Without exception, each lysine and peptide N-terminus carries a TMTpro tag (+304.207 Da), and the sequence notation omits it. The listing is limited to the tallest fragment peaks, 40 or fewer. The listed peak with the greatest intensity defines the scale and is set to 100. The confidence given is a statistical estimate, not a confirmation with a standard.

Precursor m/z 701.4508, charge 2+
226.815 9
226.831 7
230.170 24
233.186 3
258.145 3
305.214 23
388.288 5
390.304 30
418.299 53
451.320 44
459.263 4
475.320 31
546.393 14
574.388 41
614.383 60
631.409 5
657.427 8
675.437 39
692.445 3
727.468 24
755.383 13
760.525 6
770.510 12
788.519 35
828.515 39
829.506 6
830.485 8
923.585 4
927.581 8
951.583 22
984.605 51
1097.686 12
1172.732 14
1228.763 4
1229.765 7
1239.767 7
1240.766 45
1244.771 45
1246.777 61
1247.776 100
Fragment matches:
451.320,y1
614.383,y2
727.468,y3
828.515,y4
927.581,y5
984.605,y6
418.299,b1
475.320,b2
574.388,b3
675.437,b4
788.519,b5
951.583,b6
657.427,b4-H2O
770.510,b5-H2O
390.304,a1
546.393,a3
760.525,a5
923.585,a6
692.445,parent-H2O(2+)
258.145,int(GVT)
305.214,whole tag
Peptide: IGVTIYK 99%
Precursor mass error: -1.3 ppm | Matched intensity: 59% | Bonds covered: 6 of 6

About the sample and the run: enzyme=trypsin. Instrument: Orbitrap Fusion Lumos.